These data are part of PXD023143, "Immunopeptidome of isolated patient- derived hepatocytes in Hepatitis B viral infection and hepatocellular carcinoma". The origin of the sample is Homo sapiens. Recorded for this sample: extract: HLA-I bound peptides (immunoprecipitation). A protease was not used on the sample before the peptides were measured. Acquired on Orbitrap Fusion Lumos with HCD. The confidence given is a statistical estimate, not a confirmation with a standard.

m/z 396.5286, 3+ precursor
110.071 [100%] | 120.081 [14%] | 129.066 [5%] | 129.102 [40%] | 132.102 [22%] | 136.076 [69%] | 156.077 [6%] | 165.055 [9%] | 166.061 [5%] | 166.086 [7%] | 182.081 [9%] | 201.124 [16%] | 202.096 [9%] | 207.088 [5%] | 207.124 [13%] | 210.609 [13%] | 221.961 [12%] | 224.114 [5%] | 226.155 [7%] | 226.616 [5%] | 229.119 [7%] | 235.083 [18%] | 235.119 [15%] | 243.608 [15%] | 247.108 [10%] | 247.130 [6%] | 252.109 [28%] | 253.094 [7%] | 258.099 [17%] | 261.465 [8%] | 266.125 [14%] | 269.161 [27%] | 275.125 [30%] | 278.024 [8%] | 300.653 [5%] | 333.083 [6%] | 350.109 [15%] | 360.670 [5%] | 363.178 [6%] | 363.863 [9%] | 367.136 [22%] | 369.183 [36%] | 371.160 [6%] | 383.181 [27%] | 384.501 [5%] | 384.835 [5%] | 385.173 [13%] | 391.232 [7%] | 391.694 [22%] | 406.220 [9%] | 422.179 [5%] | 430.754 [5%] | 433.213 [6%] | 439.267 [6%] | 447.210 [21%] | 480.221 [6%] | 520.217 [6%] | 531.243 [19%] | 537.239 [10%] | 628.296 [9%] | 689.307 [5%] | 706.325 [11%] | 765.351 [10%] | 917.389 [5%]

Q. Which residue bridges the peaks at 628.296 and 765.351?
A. Spacing 137.055 -> histidine (H), residue mass 137.059.

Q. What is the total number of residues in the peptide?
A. Number of residues: 9.

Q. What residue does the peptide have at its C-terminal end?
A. Leucine or isoleucine [L/I].

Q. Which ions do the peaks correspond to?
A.
- 110.071: H immonium
- 132.102: y1
- 136.076: Y immonium
- 202.096: b3^2
- 247.130: a2
- 266.125: b4^2
- 275.125: b2
- 363.178: int. QPH
- 383.181: b6^2
- 385.173: b3-H2O
- 447.210: b7^2
- 531.243: b4
- 628.296: b5
- 765.351: b6

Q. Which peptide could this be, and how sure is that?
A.
1. HHQQPHQYL (prob. 99%)
Looks chimeric with: NHDLGENHHL, charge 3, m/z 395.85; its peaks: b2 252.109, y2 269.161, b3 367.136, y3 406.220, b4 480.221, b5 537.239, y6 706.325, b8 917.389